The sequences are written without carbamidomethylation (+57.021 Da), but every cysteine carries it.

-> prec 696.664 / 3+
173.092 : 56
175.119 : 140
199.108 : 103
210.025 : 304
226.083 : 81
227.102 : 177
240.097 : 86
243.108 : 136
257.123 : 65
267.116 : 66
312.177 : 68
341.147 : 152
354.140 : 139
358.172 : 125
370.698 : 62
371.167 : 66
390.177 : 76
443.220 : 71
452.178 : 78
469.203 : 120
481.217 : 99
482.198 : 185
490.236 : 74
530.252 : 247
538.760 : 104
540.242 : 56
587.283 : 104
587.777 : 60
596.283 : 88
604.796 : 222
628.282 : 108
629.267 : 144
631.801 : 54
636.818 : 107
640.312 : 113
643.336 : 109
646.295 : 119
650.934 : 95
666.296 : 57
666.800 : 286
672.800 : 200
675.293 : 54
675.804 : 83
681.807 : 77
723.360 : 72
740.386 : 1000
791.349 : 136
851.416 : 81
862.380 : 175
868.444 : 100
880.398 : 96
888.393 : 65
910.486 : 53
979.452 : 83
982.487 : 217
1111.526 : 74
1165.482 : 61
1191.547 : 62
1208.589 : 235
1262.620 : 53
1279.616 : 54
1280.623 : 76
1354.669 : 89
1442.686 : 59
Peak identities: 175.119 [y1] | 199.108 [PE-CO internal] | 227.102 [PE internal] | 240.097 [b2-NH3] | 243.108 [QN internal] | 257.123 [b2] | 312.177 [y2] | 341.147 [PEN internal] | 354.140 [b3-NH3] | 370.698 [y6 2+] | 371.167 [b3] | 390.177 [NQF internal] | 443.220 [y3] | 469.203 [PENQ internal] | 481.217 [b4-H2O] | 482.198 [b4-NH3] | 530.252 [y4] | 596.283 [y10-NH3 2+] | 604.796 [y10 2+] | 628.282 [b5-H2O] | 629.267 [b5-NH3] | 631.801 [y11-NH3 2+] | 640.312 [y11 2+] | 643.336 [y5] | 646.295 [b5] | 723.360 [y6-NH3] | 740.386 [y6] | 791.349 [b6-H2O] | 851.416 [y7-NH3] | 862.380 [b7-H2O] | 868.444 [y7] | 880.398 [b7] | 982.487 [y8] | 1111.526 [y9] | 1191.547 [y10-NH3] | 1208.589 [y10] | 1279.616 [y11] | 1280.623 [y11 isotope] | 1442.686 [y12]
Candidate: QQNQFYAPENQPISMHR
How sure: 0.99
Elemental formula: C90H134N28O28S
Theoretical neutral mass: 2086.9643 Da
Matched intensity: 69%
Bond coverage: 14 of 16
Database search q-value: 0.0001
Residues whose order the peaks leave open: Q4-F5

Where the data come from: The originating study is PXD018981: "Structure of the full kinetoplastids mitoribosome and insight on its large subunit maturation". Species in the dataset: Leishmania tarentolae and Trypanosoma cruzi cruzi. For digestion, trypsin was used. Acquisition instrument: Q Exactive.